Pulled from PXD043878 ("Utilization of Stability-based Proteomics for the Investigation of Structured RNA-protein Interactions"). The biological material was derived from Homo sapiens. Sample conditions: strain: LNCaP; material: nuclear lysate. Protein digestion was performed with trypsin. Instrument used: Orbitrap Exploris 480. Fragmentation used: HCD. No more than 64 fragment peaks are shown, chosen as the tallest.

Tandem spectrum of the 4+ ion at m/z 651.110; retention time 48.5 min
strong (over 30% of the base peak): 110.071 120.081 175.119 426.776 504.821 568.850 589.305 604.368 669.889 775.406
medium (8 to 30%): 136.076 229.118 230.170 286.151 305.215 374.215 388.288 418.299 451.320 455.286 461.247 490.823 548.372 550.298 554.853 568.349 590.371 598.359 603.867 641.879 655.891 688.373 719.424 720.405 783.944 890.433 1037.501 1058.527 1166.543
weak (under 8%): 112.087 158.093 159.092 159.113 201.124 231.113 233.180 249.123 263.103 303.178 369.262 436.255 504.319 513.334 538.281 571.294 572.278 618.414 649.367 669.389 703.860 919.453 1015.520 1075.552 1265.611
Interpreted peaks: 175.119 [y1 +R], 1075.552 [y8], 538.281 [y8++], 703.860 [y11++ +SLM], 418.299 [b1 +(tmtpro)-L], 598.359 [b5++], 641.879 [b6++ +S], 158.093 [y1-NH3], 1058.527 [y8-NH3], 112.087 [Imm-R-NH3], 120.081 [Imm-F], 305.215 [tag ion]
Peptide matches:
  (tmtpro)-LK(tmtpro)TEDSLMPEEEFLRR 0.90
Modifications: a TMTpro tag on the N-terminus and a TMTpro tag on K2 | Chemical formula: C102[13C]14H191N25[15N]4O35S | Monoisotopic mass: 2600.4129 Da | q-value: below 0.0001 | Protein match: Splicing factor 3A subunit 1 (SF3A1, Q15459) | Location: 685-700 | Stretches of unproven order: K2-D5, L7-M8, P9-R15